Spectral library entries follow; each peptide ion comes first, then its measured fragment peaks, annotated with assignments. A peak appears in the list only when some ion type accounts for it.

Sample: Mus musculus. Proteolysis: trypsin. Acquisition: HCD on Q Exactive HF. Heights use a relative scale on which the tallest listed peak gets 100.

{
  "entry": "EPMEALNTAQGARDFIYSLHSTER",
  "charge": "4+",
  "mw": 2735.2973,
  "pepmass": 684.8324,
  "ions": [[1116.562,14,"y20-H2O++"],[1034.009,35,"y18++ isotope"],[1033.512,23,"y18++"],[1024.998,11,"y18-NH3++"],[992.487,23,"y8+"],[976.487,19,"y17++"],[925.967,26,"y16++"],[890.446,23,"y15++"],[829.417,23,"y7+"],[826.418,19,"y14++"],[750.717,18,"y20+++"],[727.374,36,"y19+++ isotope"],[727.044,23,"y19+++"],[689.342,35,"y18+++"],[629.301,37,"y5+"],[540.212,15,"b5-H2O+"],[492.241,27,"y4+"],[469.176,24,"b4-H2O+"],[415.213,11,"y7++"],[340.132,59,"b3-H2O+"],[332.127,26,"MEA internal"],[315.154,23,"y5++"],[261.090,38,"ME internal"],[233.096,13,"ME-CO internal"],[209.092,20,"b2-H2O+"],[201.124,17,"SL internal"],[175.119,10,"y1+"],[136.076,53,"Imm-Y"],[120.081,100,"Imm-F"],[110.072,75,"Imm-H"],[104.053,34,"Imm-M"],[102.055,14,"a1+"]]
}
Probability: 99%

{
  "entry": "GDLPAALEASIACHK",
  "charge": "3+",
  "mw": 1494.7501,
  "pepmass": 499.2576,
  "ions": [[1113.569,27,"y11+"],[1042.539,45,"y10+"],[971.502,39,"y9+"],[858.414,57,"y8+"],[840.405,14,"y8-H2O+"],[729.368,45,"y7+"],[658.334,39,"y6+"],[605.818,53,"y12++"],[553.300,14,"PAALEA internal"],[521.775,12,"y10++"],[482.263,22,"PAALE internal"],[458.220,46,"y4+"],[404.213,13,"y12+++"],[387.183,16,"y3+"],[353.219,32,"LPAA internal"],[286.139,47,"b3+"],[284.173,25,"y2+"],[266.161,12,"y2-H2O+"],[240.135,100,"PAA internal"],[173.056,29,"b2+"],[147.113,55,"y1+"],[145.061,16,"a2+"],[130.087,34,"y1-NH3+"],[129.102,52,"y1-H2O+"],[110.072,44,"Imm-H"],[102.055,19,"Imm-E"]]
}
Probability: 99%

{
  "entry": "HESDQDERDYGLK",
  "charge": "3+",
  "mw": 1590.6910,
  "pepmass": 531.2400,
  "ions": [[727.828,19,"y12++"],[723.302,7,"b12++"],[712.255,23,"b6+"],[666.762,43,"b11++"],[663.298,21,"y11++"],[556.714,11,"b9++"],[480.283,24,"y4+"],[469.167,10,"b4+"],[440.731,54,"y7++"],[432.211,24,"y7-NH3++"],[267.108,35,"b2+"],[260.197,12,"y2+"],[249.097,8,"b2-H2O+"],[242.187,6,"y2-H2O+"],[239.112,9,"a2+"],[147.113,89,"y1+"],[136.076,10,"Imm-Y"],[130.086,72,"y1-NH3+"],[129.102,79,"y1-H2O+"],[110.072,100,"Imm-H"],[102.055,31,"Imm-E"],[101.071,12,"Imm-Q"]]
}
Probability: 99%

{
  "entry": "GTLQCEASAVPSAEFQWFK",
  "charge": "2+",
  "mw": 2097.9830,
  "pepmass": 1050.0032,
  "ions": [[1699.788,6,"y15+"],[1596.778,3,"y14+"],[1467.739,8,"y13+"],[1396.694,17,"y12+"],[1309.663,12,"y11+"],[1238.629,20,"y10+"],[1139.554,100,"y9+"],[1122.539,4,"y9-NH3+"],[1121.544,2,"y9-H2O+"],[1042.501,4,"y8+"],[960.441,3,"b10+"],[955.470,4,"y7+"],[942.436,8,"b10-H2O+"],[884.432,5,"y6+"],[861.377,5,"b9+"],[843.366,8,"b9-H2O+"],[772.331,5,"b8-H2O+"],[703.308,5,"b7+"],[685.299,5,"b7-H2O+"],[660.301,8,"PSAEFQ internal"],[632.283,3,"b6+"],[614.260,3,"b6-H2O+"],[608.322,6,"y4+"],[591.303,3,"y4-NH3+"],[532.245,3,"PSAEF internal"],[503.232,2,"b5+"],[480.262,8,"y3+"],[432.155,4,"QCEA internal"],[400.220,4,"b4+"],[385.172,5,"PSAE internal"],[361.116,3,"QCE internal"],[294.181,4,"y2+"],[272.162,3,"b3+"],[254.150,10,"b3-H2O+"],[242.150,10,"LQ internal"],[232.076,4,"QC internal"],[147.113,4,"y1+"],[130.087,2,"y1-NH3+"],[129.103,3,"y1-H2O+"],[120.081,3,"Imm-F"],[101.072,5,"Imm-Q"]]
}
Probability: 99%

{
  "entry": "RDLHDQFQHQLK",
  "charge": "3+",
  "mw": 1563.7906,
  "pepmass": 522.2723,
  "ions": [[1040.489,21,"b8+"],[800.438,15,"y6+"],[765.372,7,"b6+"],[653.312,16,"b10++"],[637.310,33,"b5+"],[589.784,20,"b9++ isotope"],[589.283,17,"b9++"],[525.319,8,"y4+"],[516.600,21,"p-NH3+++"],[516.270,8,"p-H2O+++"],[456.728,7,"b7++"],[456.240,6,"y7-NH3++"],[385.219,22,"b3+"],[383.185,41,"b6++"],[319.157,41,"b5++"],[272.136,8,"b2+"],[261.642,27,"b4++"],[260.198,17,"y2+"],[147.113,72,"y1+"],[130.086,44,"y1-NH3+"],[129.103,80,"y1-H2O+"],[120.081,13,"Imm-F"],[110.072,100,"Imm-H"],[101.071,36,"Imm-Q"]]
}
Probability: 99%